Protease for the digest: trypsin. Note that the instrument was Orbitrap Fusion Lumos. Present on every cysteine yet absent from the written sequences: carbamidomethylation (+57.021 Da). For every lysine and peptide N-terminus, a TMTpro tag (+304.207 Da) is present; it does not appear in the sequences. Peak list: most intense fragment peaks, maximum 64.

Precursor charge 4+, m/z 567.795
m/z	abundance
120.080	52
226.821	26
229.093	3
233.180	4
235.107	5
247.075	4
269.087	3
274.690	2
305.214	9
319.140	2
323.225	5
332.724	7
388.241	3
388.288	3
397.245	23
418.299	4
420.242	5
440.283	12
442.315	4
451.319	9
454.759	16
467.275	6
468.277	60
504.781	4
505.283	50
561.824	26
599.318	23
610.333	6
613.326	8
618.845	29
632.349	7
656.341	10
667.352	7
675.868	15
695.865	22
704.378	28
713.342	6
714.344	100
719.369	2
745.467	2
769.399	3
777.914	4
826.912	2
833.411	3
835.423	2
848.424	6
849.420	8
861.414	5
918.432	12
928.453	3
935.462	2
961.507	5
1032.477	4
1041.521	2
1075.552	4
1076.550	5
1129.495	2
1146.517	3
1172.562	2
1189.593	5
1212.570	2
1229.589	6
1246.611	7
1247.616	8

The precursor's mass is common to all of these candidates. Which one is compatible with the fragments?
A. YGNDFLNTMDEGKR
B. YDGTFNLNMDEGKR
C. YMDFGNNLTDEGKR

Answer: C
b and y ions with a match: 5 for A, 5 for B and 17 for C.

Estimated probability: 99%
Explained peaks: 332.724 = y3++, 397.245 = y4++, 454.759 = y5++, 505.283 = y6++, 561.824 = y7++, 618.845 = y8++, 675.868 = y9++, 704.378 = y10++, 777.914 = y11++, 835.423 = y12++, 468.277 = b1, 599.318 = b2, 714.344 = b3, 861.414 = b4, 918.432 = b5, 1032.477 = b6, 1146.517 = b7, 388.241 = y4-H2O++, 610.333 = y8-NH3++, 667.352 = y9-NH3++, 695.865 = y10-NH3++, 769.399 = y11-NH3++, 826.912 = y12-NH3++, 1129.495 = b7-NH3, 440.283 = a1, 229.093 = NN internal, 247.075 = MD internal, 319.140 = FGN internal, 120.080 = imm. F, 305.214 = tag ion